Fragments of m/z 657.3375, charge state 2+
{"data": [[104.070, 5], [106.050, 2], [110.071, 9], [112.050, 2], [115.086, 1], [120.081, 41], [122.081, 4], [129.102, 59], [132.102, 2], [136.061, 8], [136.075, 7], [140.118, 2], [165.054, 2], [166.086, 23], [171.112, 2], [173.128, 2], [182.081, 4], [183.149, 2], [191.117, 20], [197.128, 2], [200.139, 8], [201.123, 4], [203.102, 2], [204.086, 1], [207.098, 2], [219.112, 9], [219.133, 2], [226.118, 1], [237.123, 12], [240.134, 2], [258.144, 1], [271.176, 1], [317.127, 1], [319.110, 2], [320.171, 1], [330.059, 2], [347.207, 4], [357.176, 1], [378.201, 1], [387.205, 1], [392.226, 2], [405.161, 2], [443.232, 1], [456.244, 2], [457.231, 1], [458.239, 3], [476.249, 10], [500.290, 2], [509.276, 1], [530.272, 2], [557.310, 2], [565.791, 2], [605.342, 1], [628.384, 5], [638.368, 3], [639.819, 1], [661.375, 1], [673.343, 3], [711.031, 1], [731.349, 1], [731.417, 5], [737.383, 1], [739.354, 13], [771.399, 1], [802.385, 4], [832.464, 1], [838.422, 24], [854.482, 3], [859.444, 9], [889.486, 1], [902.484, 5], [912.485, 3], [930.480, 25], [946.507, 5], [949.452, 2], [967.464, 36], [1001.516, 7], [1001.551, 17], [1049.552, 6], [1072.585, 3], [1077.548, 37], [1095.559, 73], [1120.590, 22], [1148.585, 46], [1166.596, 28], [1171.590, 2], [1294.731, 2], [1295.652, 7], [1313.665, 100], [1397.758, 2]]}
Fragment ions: 1313.665 parent | 1095.559 y10 | 1148.585 b11 | 120.081 imm F | 1077.548 b10 | 967.464 y9 | 1166.596 y11 | 838.422 y8 | 166.086 y1 | 1120.590 a11 | 191.117 a2 | 739.354 y7 | 237.123 y2 | 476.249 b4 | 219.112 b2 | 200.139 int AK | 1049.552 a10 | 946.507 b9 | 731.417 b6 | 347.207 b3 | 458.239 b4-H2O | 240.134 int KE-H2O | 530.272 b10-H2O^2 | 565.791 b11-H2O^2 | 557.310 b5-H2O | 949.452 y9-H2O | 258.144 int KE | 317.127 int GGMA | 889.486 b8 | 832.464 b7
Matches:
- FAKEVRTGGMAF 0.99
Molecular formula: C59H92N16O16S
Calculated monoisotopic mass: 1312.6598 Da
Error: +0.5 ppm
Bond coverage: 11 of 11
Taxon: Homo sapiens

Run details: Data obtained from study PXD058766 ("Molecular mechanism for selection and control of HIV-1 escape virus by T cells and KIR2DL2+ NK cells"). The study covers Homo sapiens and Human immunodeficiency virus 1. Recorded for this sample: strain: CD4.221-C*12:02; material: B lymphoblastoid cells; treatment: HIV-1 NL4-3 infection; genotype: virus wild type; time: 3 days post infection; extract: HLA class I peptides (W6/32 immunoprecipitation); fraction: odd fraction pool. The peptides were not produced by a protease digestion step. Recorded on Q Exactive HF.